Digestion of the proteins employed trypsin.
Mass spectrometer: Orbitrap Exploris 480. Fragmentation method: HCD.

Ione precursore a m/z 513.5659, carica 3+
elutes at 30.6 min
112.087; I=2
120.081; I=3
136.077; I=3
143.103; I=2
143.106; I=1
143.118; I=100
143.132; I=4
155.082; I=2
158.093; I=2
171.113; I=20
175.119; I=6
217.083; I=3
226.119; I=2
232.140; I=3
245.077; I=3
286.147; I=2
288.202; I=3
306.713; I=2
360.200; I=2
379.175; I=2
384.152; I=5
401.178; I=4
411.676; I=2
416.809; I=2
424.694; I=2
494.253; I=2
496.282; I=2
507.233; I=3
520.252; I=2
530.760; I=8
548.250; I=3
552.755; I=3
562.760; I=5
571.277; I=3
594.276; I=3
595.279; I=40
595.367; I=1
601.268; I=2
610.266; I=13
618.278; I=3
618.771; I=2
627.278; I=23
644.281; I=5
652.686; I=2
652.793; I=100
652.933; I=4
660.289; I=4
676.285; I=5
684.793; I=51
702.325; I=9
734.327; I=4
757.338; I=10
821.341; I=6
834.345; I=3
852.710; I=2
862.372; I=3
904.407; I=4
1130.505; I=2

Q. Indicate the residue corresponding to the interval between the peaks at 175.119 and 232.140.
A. Between the peaks lies a gap of 57.021, matching glycine (G), for which the residue mass is 57.021.

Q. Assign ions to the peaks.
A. 175.119 y1+, 232.140 y2+, 360.200 y3+, 507.233 y4+, 821.341 y7+, 562.760 y9++, 627.278 y10++, 684.793 y11++, 734.327 y12++, 171.113 b2+, 571.277 b5+, 286.147 b5++, 158.093 y1-NH3+, 660.289 y6-CH4SO+, 757.338 y7-CH4SO+, 904.407 y8-CH4SO+, 530.760 y9-CH4SO++, 595.279 y10-CH4SO++, 618.278 y10-H2O++, 618.771 y10-NH3++, 652.793 y11-CH4SO++, 676.285 y11-NH3++, 702.325 y12-CH4SO++, 143.118 a2+, 155.082 int PG, 217.083 int DE-CO, 245.077 int DE, 401.178 int DER, 548.250 int DERF, 112.087 imm R-NH3, 120.081 imm F

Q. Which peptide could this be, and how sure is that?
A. AVDERFPGC[Carbamidomethyl]M[Oxidation]QGR (confidence 99%)

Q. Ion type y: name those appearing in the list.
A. y1, y2, y3, y4, y7, y9, y10, y11 and y12.